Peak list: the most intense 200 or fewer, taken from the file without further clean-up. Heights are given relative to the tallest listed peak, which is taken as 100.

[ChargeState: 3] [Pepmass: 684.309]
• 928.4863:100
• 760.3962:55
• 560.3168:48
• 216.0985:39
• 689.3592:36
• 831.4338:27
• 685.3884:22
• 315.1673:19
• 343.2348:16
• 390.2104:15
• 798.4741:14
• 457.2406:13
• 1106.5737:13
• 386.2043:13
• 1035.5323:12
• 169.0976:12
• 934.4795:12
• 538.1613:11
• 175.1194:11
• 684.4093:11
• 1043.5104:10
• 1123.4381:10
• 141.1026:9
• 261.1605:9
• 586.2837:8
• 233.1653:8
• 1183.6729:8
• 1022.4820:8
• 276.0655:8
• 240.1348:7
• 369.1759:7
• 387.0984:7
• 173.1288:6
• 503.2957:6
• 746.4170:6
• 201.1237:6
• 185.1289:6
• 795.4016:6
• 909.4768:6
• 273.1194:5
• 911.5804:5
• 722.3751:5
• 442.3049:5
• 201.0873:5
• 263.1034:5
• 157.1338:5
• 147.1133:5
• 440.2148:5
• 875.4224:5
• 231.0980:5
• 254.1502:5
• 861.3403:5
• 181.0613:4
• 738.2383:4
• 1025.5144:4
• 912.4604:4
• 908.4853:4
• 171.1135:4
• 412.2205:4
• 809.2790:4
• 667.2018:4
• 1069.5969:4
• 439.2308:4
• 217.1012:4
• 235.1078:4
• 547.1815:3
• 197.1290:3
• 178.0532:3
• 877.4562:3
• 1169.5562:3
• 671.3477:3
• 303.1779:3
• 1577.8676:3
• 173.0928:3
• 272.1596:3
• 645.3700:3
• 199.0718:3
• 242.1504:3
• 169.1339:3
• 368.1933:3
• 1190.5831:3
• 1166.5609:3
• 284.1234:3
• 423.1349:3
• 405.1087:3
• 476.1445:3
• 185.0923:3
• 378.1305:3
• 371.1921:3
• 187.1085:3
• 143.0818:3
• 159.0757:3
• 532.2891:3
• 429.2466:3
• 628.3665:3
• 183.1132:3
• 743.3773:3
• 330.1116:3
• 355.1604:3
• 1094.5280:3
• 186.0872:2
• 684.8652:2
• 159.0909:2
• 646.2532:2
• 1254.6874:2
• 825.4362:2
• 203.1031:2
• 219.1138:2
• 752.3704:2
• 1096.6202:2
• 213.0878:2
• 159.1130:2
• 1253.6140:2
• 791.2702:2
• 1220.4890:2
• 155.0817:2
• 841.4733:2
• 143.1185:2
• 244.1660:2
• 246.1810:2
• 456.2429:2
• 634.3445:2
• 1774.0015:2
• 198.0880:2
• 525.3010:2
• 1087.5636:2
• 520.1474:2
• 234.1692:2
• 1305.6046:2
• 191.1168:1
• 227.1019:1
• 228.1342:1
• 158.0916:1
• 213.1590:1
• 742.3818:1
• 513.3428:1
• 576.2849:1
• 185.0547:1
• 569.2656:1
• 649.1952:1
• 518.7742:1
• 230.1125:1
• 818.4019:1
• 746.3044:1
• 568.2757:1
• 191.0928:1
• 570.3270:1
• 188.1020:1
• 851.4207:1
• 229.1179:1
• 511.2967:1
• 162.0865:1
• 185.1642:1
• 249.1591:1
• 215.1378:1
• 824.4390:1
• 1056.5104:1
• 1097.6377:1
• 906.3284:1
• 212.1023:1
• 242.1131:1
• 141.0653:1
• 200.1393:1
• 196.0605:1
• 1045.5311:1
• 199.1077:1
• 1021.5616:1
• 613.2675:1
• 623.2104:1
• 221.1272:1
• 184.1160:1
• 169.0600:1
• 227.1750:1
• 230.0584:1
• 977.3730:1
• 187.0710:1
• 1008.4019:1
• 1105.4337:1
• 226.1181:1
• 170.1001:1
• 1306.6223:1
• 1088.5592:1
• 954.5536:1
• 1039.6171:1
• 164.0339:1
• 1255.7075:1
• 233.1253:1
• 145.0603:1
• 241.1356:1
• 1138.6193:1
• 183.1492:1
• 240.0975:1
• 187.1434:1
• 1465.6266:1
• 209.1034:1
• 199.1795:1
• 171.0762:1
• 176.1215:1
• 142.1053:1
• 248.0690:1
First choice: SQVAAEC(+57.02)DFDPAAEGLSQR (confidence 0.99)
Monoisotopic mass: 2049.9062 Da; Intensity explained: 61%; Bonds covered: 17 of 18; Protein's organism: Streptomyces rimosus; Observed mass: 2049.905 Da; Residues whose order the peaks leave open: S1-Q2
What each peak is: PA-CO internal at 141.1026; PA-CO internal iso1 at 142.1053; AA internal at 143.0818; VA-CO internal at 143.1185; y1-NH3 at 158.0916; EG-CO internal at 159.0757; EG-H2O internal at 169.0600; PA internal at 169.0976; PA internal iso1 at 170.1001; VA internal at 171.1135; AE-CO internal at 173.0928; LS-CO internal at 173.1288; y1 at 175.1194; y1 iso1 at 176.1215; LS-H2O internal at 183.1132; LS-H2O internal iso1 at 184.1160; DP-CO internal at 185.0923; EG internal at 187.0710; a2 at 188.1020; b2-H2O at 198.0880; b2-NH3 at 199.0718; QV-CO internal at 200.1393; AE internal at 201.0873; LS internal at 201.1237; DP internal at 213.0878; b2 at 216.0985; b2 iso1 at 217.1012; QV internal at 228.1342; DF-CO internal at 235.1078; PAA internal at 240.1348; PAA internal iso1 at 241.1356; VAA internal at 242.1504; C(+57.02)D-CO internal at 248.0690; DF internal at 263.1034; C(+57.02)D internal at 276.0655; DPA internal at 284.1234; y2 at 303.1779; b3 at 315.1673; DPAA internal at 355.1604; b4-H2O at 368.1933; b4-NH3 at 369.1759; VAAE internal at 371.1921; DFD internal at 378.1305; b4 at 386.2043; EC(+57.02)D-H2O internal at 387.0984; y3 at 390.2104; EC(+57.02)D internal at 405.1087; C(+57.02)DF internal at 423.1349; a5 at 429.2466; b5-H2O at 439.2308; b5-NH3 at 440.2148; b5 at 457.2406; AEC(+57.02)D internal at 476.1445; y4 at 503.2957; C(+57.02)DFD internal at 538.1613; y5 at 560.3168; b6-H2O at 568.2757; b6 at 586.2837; y6-H2O at 671.3477; y6 at 689.3592; y7-H2O at 742.3818; y7 at 760.3962; y8 at 831.4338; b8 at 861.3403; y9 at 928.4863; b9 at 1008.4019; y10 at 1043.5104; b10-H2O at 1105.4337; b10 at 1123.4381; y11 at 1190.5831; b11 at 1220.4890; y12 at 1305.6046

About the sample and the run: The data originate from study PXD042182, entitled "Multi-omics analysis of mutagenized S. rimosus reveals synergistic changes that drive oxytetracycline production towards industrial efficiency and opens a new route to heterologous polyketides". The sample analysed here came from Streptomyces rimosus subsp. rimosus. Conditions of this sample: material: cells. The proteins had been digested by trypsin. Instrument = Q Exactive HF. Fragment m/z values are singly charged equivalents where a charge could be assigned, and as recorded otherwise.